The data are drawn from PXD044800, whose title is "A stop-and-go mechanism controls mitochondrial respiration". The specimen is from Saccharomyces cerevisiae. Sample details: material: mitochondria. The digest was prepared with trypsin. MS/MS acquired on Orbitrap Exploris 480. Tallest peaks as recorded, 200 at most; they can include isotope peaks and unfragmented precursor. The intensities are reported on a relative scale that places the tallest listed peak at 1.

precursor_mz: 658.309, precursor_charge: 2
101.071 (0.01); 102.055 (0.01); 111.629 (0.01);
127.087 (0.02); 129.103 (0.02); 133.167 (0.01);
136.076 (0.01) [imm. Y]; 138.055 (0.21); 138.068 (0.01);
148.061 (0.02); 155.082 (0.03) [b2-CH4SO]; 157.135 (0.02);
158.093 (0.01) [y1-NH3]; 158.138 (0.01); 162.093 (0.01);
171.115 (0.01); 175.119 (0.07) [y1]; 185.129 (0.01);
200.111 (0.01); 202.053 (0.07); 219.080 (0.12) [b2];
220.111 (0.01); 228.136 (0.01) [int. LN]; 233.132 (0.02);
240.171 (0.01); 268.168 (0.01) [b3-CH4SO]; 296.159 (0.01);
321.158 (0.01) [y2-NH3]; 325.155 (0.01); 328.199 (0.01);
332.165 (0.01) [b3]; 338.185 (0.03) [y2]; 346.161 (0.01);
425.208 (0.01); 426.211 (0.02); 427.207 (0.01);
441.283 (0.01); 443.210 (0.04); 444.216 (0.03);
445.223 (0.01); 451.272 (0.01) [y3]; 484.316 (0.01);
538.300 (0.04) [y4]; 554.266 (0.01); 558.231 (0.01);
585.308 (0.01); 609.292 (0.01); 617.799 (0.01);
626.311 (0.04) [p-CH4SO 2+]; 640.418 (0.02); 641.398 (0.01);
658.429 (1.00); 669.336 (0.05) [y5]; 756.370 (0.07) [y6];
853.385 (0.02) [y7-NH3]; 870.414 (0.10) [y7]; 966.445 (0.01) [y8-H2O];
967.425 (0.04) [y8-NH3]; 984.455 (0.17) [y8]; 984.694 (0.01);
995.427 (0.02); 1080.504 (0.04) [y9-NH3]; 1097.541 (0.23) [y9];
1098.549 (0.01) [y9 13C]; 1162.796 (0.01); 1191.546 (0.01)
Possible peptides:
1. AM[Oxidation]LNNSMSLYR - high
Mods: oxidation on M2; Formula: C54H90N16O18S2; Share of listed intensity explained: 39%; Backbone bonds with an ion: 9 of 10; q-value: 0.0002; Taxon: Saccharomyces cerevisiae; Observed mass: 1314.603 Da; Stretches of unproven order: A1-M2